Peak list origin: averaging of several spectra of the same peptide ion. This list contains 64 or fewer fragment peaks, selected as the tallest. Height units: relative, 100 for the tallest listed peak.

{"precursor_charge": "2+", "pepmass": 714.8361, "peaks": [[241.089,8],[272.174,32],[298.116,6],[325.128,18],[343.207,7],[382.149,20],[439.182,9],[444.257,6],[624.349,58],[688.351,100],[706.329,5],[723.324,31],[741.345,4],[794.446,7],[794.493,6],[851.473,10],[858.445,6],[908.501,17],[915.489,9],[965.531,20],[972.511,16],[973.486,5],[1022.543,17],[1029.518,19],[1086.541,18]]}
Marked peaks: 272.174 (y2), 343.207 (y3), 444.257 (y4), 688.351 (y6), 858.445 (y8), 915.489 (y9), 972.511 (y10), 1029.518 (y11), 1086.541 (y12), 741.345 (b12), 624.349 (y6-CH4SO), 794.446 (y8-CH4SO), 851.473 (y9-CH4SO), 908.501 (y10-CH4SO), 965.531 (y11-CH4SO), 1022.543 (y12-CH4SO), 325.128 (b6-H2O), 382.149 (b7-H2O), 439.182 (b8-H2O), 723.324 (b12-H2O), 706.329 (p-NH3^2)
Candidate sequences:
1) GGGGGGGGGGGLPM[Oxidation]TAPR 99%
Molecular formula: C56H93N21O21S
Monoisotopic mass: 1427.6576 Da
Intensity explained: 95%
Backbone bonds with an ion: 9 of 17

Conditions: Source species: Zea mays. The technique used to fragment the peptides was CID.